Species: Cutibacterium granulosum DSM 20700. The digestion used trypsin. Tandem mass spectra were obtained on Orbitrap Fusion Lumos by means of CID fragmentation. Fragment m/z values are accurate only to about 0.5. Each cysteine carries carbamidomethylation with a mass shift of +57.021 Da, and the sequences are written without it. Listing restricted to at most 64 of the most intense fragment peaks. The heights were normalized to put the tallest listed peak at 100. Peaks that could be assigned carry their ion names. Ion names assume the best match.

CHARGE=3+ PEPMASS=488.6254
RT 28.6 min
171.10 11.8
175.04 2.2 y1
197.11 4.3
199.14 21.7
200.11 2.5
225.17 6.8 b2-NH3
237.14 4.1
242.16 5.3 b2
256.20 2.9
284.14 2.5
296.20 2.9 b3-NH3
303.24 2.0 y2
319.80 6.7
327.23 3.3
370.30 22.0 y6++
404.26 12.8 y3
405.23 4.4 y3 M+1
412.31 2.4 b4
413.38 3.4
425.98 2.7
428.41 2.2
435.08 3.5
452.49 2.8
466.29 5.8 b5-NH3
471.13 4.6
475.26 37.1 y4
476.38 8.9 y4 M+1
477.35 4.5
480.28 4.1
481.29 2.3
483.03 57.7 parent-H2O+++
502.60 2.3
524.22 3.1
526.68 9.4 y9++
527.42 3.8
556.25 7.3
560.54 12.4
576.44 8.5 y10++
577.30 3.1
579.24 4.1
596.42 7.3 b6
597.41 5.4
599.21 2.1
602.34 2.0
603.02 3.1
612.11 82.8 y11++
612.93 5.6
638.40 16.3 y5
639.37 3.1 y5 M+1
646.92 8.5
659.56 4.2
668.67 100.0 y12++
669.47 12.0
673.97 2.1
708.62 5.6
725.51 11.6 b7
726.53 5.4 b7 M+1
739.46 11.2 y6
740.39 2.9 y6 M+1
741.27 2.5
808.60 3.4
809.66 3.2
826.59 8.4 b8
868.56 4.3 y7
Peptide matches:
#1 KLAVALETYATKR (99%)
Modifications: none; Calculated monoisotopic mass: 1462.8508 Da; Bonds covered: 11 of 12; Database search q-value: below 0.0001; Measured neutral mass: 1462.854 Da; Order not fixed by the main ion series: A5-L6